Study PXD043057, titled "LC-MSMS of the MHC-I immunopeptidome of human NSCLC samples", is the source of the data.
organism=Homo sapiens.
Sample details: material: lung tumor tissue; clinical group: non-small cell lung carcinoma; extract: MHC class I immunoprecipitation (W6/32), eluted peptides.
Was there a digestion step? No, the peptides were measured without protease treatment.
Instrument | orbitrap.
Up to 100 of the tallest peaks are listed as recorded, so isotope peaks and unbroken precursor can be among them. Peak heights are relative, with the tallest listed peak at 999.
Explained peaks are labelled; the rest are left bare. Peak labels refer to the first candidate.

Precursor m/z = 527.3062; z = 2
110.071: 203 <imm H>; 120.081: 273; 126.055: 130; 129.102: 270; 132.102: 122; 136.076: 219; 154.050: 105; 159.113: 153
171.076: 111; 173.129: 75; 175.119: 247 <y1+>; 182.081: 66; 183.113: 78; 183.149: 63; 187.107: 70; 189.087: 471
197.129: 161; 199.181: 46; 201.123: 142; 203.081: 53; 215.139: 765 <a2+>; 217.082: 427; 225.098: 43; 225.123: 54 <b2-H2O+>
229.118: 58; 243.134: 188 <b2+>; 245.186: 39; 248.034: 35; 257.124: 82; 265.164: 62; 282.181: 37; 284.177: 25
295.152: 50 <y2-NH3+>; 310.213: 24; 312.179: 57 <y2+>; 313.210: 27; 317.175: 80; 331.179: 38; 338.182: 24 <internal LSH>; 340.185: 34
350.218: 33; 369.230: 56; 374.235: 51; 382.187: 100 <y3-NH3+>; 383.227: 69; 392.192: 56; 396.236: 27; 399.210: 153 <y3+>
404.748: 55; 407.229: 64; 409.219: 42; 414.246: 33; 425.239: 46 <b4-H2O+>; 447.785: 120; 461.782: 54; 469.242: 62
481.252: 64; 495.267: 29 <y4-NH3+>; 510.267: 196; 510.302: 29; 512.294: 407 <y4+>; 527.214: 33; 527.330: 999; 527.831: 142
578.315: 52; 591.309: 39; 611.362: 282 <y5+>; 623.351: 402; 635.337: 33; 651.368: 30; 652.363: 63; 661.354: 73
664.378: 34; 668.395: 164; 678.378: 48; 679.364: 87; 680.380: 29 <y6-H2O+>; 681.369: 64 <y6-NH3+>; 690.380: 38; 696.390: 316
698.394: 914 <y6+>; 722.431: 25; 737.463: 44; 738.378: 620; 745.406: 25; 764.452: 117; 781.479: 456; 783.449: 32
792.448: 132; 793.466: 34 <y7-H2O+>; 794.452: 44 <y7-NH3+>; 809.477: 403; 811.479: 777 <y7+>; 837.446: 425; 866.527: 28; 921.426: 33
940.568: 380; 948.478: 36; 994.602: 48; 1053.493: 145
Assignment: EILSVLSHR
Match probability: 0.99
Mods: none; Molecular formula: C46H80N14O14; Share of listed intensity explained: 31%; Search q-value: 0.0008; Taxon: Homo sapiens
Probable second peptide in the scan: SEVDLTRSF, 2+, precursor 527.26. Ions: 217.082: b2+; 409.219: y3+; 510.267: y4+; 623.351: y5+; 738.378: y6+; 837.446: y7+